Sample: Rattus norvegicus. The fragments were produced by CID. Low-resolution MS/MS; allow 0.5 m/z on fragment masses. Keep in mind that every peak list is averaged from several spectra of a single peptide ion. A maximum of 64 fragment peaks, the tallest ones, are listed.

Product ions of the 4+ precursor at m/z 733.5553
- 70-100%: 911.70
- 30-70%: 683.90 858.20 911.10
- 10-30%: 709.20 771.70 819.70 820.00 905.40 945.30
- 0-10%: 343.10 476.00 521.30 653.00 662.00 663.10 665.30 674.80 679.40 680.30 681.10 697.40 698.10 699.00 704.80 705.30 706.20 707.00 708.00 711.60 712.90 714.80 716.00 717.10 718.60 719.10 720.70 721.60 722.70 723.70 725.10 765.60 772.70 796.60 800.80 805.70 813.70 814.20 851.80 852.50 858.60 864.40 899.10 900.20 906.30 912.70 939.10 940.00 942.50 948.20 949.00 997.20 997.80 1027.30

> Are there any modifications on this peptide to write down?
Yes, this peptide has carbamidomethylation on C3, carbamidomethylation on C11 and carbamidomethylation on C22.

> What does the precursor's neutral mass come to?
From (m/z − 1.00728) × 4 we get 2930.192 Da.

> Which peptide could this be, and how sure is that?
VTC(cam)DGSYRPVC(cam)AQDGHTYNNDC(cam)WR - 99%

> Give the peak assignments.
683.90 = b12 2+; 911.10 = y22 3+; 819.70 = y20 3+; 905.40 = y22-H2O 3+ or y22-NH3 3+; 771.70 = y18 3+; 948.20 = y15 2+; 662.00 = y10 2+; 997.20 = y16 2+; 899.10 = y14 2+

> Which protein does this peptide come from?
Agrin (Agrn, P25304), residues 314 to 337.

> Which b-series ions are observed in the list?
b12.